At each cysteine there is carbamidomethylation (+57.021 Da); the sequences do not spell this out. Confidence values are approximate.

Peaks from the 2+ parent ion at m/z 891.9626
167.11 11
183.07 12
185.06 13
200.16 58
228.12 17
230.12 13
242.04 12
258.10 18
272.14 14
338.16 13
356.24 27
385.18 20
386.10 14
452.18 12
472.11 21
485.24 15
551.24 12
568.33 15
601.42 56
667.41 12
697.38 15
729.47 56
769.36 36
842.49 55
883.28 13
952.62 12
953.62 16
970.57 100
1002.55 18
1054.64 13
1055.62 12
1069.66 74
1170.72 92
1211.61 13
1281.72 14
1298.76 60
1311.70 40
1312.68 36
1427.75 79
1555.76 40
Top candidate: NLQEQTVQLQSELSR[Label:13C(6)15N(4)]
Confidence: confident
Formula: C67[13C]6H125N19[15N]4O28 | Calculated mass: 1781.9147 Da | Share of listed intensity explained: 75% | Organism: Homo sapiens | Observed mass: 1781.911 Da | Stretches of unproven order: N1-L2, S11-E12
Peak labels:
y8: 970.57
y10: 1170.72
y12: 1427.75
y9: 1069.66
y11: 1298.76
a2: 200.16
y5: 601.42
y6: 729.47
y7: 842.49
y13: 1555.76
b3: 356.24
y3: 385.18
b2: 228.12
y8-17: 953.62
b4: 485.24
b6-17: 697.38
y11-17: 1281.72
y2: 272.14
y1: 185.06
b9: 1054.64
parent-18^2: 883.28
b3-18: 338.16
y8-18: 952.62
y1-18: 167.11

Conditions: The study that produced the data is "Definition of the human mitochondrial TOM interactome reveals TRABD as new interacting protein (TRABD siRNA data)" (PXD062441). The sample material stems from Homo sapiens. The sample: strain: HEK293 Flp-In T-REx; material: whole cell lysate; medium: SILAC DMEM high glucose with 10% dialyzed FBS; time: 72 h after siRNA transfection; silac mix: TRABD siRNA versus non-targeting siRNA. Digestion of the proteins employed trypsin. Run on Orbitrap Ascend, fragmented with HCD. Fragment tolerance: 0.5 m/z.